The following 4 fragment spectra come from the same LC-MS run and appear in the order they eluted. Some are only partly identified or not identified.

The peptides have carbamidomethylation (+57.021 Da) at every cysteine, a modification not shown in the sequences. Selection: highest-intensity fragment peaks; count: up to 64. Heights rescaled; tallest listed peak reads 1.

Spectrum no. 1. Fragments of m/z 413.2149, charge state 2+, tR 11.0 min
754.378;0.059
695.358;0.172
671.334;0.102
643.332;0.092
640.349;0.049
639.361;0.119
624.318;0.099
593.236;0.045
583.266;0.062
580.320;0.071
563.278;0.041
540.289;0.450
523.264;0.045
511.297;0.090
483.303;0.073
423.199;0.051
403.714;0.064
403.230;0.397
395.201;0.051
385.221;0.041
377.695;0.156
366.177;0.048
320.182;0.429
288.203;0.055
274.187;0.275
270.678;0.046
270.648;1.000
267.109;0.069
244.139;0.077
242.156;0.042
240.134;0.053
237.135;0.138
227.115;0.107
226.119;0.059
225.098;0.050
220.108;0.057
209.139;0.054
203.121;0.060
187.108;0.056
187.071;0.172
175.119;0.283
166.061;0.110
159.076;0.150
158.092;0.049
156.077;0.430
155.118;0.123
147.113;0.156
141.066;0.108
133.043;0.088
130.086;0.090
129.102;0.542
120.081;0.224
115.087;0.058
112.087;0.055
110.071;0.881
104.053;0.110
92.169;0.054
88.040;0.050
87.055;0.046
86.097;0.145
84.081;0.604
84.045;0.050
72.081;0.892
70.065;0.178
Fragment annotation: 72.08 -> Imm-V, 84.05 -> Imm-E-H2O, 86.10 -> Imm-L/I, 88.04 -> Imm-D, 110.07 -> Imm-H, 112.09 -> Imm-R-NH3, 158.09 -> y(1)-NH3+, 175.12 -> y(1)+, 209.14 -> a(2)+, 237.14 -> b(2)+, 288.20 -> y(2)+, 366.18 -> b(3)+, 385.22 -> y(3)-H2O+, 395.20 -> a(4)+, 403.23 -> y(3)+, 423.20 -> b(4)+
Ranking:
1. VHEGDLR | 0.80
2. HSPTDIR | 0.10

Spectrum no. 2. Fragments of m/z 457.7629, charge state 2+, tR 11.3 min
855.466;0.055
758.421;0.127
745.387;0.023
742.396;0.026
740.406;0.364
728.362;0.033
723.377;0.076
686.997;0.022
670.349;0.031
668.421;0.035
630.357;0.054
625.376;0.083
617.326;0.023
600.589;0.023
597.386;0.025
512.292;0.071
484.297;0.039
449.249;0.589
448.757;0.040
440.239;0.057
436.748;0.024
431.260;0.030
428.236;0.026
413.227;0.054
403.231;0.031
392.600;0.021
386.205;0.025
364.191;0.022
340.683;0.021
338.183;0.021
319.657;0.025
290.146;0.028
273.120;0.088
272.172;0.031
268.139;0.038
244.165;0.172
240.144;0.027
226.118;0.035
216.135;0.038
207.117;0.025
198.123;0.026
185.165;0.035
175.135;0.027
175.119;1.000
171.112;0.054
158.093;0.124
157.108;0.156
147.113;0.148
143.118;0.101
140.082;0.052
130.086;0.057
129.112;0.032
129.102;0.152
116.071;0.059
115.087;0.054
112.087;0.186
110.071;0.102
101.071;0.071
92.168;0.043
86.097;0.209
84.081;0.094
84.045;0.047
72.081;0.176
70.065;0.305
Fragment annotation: 72.08 -> Imm-V, 84.05 -> Imm-Q-NH3, 86.10 -> Imm-L/I, 101.07 -> Imm-Q, 112.09 -> Imm-R-NH3, 129.11 -> a(1)+, 157.11 -> y(1)-H2O+, 158.09 -> y(1)-NH3+, 175.12 -> y(1)+, 268.14 -> b(2)-NH3+, 273.12 -> y(2)-NH3+, 290.15 -> y(2)+, 386.21 -> y(3)-NH3+, 403.23 -> y(3)+, 413.23 -> b(3)+, 448.76 -> prec-H2O++, 449.25 -> prec-NH3++, 484.30 -> a(4)+, 512.29 -> b(4)+, 597.39 -> a(5)+, 625.38 -> b(5)+, 630.36 -> y(5)+, 723.38 -> b(6)-NH3+, 740.41 -> b(6)+, 758.42 -> y(6)+
Ranking:
1. RQQVLDR | 0.99
Molecular formula: C37H67N15O12 | Monoisotopic mass: 913.5094 Da | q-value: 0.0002 | Protein: Spectrin alpha chain, non-erythrocytic 1 (Sptan1, P16546)

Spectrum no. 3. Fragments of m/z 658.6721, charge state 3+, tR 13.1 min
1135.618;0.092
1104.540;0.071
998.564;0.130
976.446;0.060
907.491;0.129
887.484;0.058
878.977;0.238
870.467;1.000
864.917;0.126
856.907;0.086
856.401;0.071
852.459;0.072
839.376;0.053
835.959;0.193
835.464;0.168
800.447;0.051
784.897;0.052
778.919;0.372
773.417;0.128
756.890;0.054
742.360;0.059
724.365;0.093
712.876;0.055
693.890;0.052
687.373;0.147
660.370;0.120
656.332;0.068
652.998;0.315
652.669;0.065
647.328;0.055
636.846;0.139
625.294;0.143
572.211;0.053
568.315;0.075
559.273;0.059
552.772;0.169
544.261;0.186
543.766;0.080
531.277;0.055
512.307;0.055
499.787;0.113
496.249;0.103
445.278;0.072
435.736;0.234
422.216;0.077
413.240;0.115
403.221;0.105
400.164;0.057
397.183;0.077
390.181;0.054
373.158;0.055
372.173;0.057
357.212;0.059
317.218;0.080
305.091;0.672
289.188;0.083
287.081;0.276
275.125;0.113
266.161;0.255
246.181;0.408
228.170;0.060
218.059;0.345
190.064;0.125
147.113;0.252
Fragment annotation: 147.11 -> y(1)+, 190.06 -> a(2)+, 218.06 -> b(2)+, 228.17 -> y(2)-H2O+, 246.18 -> y(2)+, 266.16 -> internal-HK, 275.13 -> internal-HH, 287.08 -> b(3)-H2O+, 305.09 -> b(3)+, 357.21 -> y(3)-H2O+, 397.18 -> internal-PGGGQ, 400.16 -> b(4)-H2O+, 403.22 -> internal-HHK, 422.22 -> internal-GNIH, 435.74 -> y(9)++, 496.25 -> internal-PGGGQV, 499.79 -> y(10)++, 543.77 -> b(10)-H2O++, 544.26 -> b(10)-NH3++, 552.77 -> b(10)++, 568.32 -> y(11)++, 572.21 -> b(6)-NH3+, 636.85 -> y(12)++, 652.67 -> prec-H2O+++, 653.00 -> prec-NH3+++, 773.42 -> y(8)+, 778.92 -> y(15)++, 835.46 -> y(16)++, 835.96 -> y(16)++ iso1, 839.38 -> b(8)+, 852.46 -> y(9)-H2O+, 856.40 -> b(17)-NH3++, 856.91 -> b(17)-NH3++ iso1, 864.92 -> b(17)++, 870.47 -> y(9)+, 878.98 -> y(17)++, 907.49 -> y(18)++, 976.45 -> b(9)+, 998.56 -> y(10)+, 1104.54 -> b(10)+, 1135.62 -> y(11)+
Ranking:
1. CGSLGNIHHKPGGGQVEVK | 0.99
Molecular formula: C83H136N28O26S | Monoisotopic mass: 1972.9901 Da | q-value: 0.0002 | Protein: Microtubule-associated protein tau (Mapt, P10637)

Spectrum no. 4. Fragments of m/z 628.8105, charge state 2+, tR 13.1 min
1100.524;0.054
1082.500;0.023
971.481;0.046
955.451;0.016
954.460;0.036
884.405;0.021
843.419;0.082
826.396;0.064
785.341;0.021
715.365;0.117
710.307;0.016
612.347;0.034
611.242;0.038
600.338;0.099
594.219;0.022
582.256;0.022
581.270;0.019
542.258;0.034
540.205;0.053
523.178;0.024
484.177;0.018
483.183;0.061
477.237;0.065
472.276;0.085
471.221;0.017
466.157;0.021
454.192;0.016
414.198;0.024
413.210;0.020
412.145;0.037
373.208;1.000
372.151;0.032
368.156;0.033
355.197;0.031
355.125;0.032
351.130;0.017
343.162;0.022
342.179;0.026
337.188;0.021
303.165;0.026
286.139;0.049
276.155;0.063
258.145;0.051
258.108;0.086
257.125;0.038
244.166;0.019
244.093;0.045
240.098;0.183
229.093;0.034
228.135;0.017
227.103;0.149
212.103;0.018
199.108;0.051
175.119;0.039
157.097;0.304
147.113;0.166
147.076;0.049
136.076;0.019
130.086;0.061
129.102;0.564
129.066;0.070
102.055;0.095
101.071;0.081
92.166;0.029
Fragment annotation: 101.07 -> Imm-Q, 102.06 -> Imm-E, 129.07 -> internal-GA, 129.10 -> a(2)+, 130.09 -> y(1)-NH3+, 147.11 -> y(1)+, 157.10 -> b(2)+, 199.11 -> internal-PE-CO, 227.10 -> internal-PE, 228.14 -> internal-GAV, 240.10 -> internal-EQ-H2O, 244.09 -> internal-QD, 257.13 -> internal-QQ, 258.11 -> internal-EQ, 258.15 -> a(3)+, 276.16 -> y(2)+, 286.14 -> b(3)+, 343.16 -> internal-DGAV, 355.20 -> y(3)-H2O+, 372.15 -> internal-QQD, 373.21 -> y(3)+, 413.21 -> y(8)-H2O++, 414.20 -> b(4)+, 472.28 -> y(4)+, 477.24 -> y(9)-H2O++, 542.26 -> b(5)+, 600.34 -> y(6)+, 715.37 -> y(7)+, 785.34 -> b(8)+, 826.40 -> y(8)-NH3+, 843.42 -> y(8)+, 884.41 -> b(9)+, 954.46 -> y(9)-NH3+, 971.48 -> y(9)+, 1082.50 -> y(10)-H2O+, 1100.52 -> y(10)+
Ranking:
1. GVEQQDGAVPEK | 0.99
Molecular formula: C52H85N15O21 | Monoisotopic mass: 1255.6044 Da | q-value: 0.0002 | Protein: Microtubule-associated protein 1A (Map1a, Q9QYR6)

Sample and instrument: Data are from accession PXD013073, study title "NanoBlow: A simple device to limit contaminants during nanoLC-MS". This sample is of Mus musculus origin. The protein sample was treated with trypsin for digestion. The mass spectrometer used was Q Exactive, with HCD as the fragmentation method.